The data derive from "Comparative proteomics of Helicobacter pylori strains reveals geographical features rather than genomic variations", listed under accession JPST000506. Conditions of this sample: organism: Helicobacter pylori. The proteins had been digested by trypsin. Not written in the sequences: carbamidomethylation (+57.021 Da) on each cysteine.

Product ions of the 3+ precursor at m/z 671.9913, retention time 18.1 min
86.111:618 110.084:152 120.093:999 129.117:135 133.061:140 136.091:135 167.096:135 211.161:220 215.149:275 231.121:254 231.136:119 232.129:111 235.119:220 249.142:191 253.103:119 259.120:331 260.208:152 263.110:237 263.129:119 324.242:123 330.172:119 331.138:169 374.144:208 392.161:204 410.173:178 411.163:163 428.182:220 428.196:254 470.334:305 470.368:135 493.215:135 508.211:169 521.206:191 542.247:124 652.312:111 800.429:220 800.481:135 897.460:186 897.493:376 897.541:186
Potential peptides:
#1 EFDFLSCAFPSENPLLK | probable, 90%
Modified residues: only the fixed ones | Matched intensity: 19% | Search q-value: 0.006 | From protein: DNA polymerase I (polA, P56105) | Residues: 257-273 | Taxon: Helicobacter pylori | Measured neutral mass: 2012.952 Da | Stretches of unproven order: E1-D3, F4-L5, S6-F9, S11-N13, P14-K17
Peak identities: y8 (897.493), y4 (470.334), y7 (800.429), b3-H2O (374.144), b3 (392.161), b4-H2O (521.206), b5 (652.312)